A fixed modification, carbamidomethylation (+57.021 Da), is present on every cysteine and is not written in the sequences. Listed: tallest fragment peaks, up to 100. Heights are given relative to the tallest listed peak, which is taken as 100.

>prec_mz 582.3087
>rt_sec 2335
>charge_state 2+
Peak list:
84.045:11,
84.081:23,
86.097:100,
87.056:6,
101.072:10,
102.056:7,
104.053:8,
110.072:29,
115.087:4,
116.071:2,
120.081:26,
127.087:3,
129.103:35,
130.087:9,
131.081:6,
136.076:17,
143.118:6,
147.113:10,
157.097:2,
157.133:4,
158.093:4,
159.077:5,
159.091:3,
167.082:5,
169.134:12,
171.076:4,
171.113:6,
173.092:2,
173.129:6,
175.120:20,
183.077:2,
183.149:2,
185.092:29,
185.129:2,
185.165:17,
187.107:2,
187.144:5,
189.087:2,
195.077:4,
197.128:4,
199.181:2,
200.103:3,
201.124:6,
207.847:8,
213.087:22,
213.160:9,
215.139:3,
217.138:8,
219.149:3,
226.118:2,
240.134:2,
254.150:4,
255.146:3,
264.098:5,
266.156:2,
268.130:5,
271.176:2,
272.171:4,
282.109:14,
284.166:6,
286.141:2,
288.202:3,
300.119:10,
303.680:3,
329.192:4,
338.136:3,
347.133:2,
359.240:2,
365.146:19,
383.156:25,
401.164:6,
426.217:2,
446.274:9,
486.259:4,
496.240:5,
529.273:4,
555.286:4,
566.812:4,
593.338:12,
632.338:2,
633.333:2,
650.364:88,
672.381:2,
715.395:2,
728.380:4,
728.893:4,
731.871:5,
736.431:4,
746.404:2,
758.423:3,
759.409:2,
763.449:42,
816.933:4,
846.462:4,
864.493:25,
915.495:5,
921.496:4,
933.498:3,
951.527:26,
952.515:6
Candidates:
#1 DPSTIGFSAIR 99%
PTMs: none; Mass error: +4.0 ppm; Matched intensity: 57%; Bond coverage: 9 of 10; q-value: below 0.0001; Protein match: 4-hydroxy-tetrahydrodipicolinate reductase (dapB, A0ABD6PX72); Residues: 196-206; Neutral mass: 1162.603 Da; Order not shown by the fragments: D1-P2
Marked peaks: 86.10 immonium L/I, 120.08 immonium F, 131.08 int SA-28, 143.12 int IG-28, 157.13 int AI-28, 158.09 y1-17, 159.08 int SA, 171.08 int ST-18, 171.11 int IG, 175.12 y1, 185.09 a2, 185.13 int AI, 187.14 int TI-28, 189.09 int ST, 195.08 b2-18, 197.13 int TI-18, 213.09 b2, 215.14 int TI, 268.13 int PST-18, 271.18 y2-17, 282.11 b3-18, 286.14 int PST, 288.20 y2, 300.12 b3, 359.24 y3, 383.16 b4-18, 401.16 b4, 446.27 y4, 496.24 b5-18, 593.34 y5, 633.33 y6-17, 650.36 y6, 763.45 y7, 864.49 y8, 951.53 y9

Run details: Taxonomy: Burkholderia sp. H5.7(2011). The sample: strain: SRS-46; genome: SAMN08567954; material: cells; treatment: uranyl nitrate; dose: 1000 µM uranium; time: 1 day; medium: 4 M medium with 0.04% yeast extract. Peptides were produced with trypsin as the protease. Instrument: Q Exactive.